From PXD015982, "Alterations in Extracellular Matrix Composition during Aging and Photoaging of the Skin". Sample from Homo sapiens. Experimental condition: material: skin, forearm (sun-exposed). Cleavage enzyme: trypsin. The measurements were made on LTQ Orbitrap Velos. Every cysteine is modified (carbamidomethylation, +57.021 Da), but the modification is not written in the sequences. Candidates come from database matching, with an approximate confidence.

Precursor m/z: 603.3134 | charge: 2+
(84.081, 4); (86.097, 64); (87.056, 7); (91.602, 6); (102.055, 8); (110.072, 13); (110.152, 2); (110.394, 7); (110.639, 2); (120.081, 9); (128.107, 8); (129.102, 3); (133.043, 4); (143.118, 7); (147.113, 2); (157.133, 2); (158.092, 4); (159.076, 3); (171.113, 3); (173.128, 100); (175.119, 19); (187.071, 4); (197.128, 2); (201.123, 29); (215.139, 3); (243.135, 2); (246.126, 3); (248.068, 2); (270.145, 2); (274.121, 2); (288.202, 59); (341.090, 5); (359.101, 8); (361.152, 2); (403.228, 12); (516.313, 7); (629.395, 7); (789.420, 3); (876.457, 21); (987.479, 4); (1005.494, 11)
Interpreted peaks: y1 175.119, y2 288.202, y3 403.228, y4 516.313, y5 629.395, y6 789.420, y7 876.457, y8 1005.494, b2 201.123, y1-NH3 158.092, y8-H2O 987.479, a2 173.128, LE-CO internal 215.139, LE internal 243.135, CL-CO internal 246.126, SC internal 248.068, CL internal 274.121, SCL internal 361.152, L/I immonium 86.097, E immonium 102.055, C(cam) immonium 133.043
Plausible peptides: {"SLESCLLDLR": "very strong"}
Formula: C50H88N14O18S
Mass error: +0.1 ppm
Share of listed intensity explained: 78%
Protein: Protein FAM83H (FAM83H, Q6ZRV2)
Position in protein: 785-794
Organism: Homo sapiens
Order not shown by the fragments: S1-L2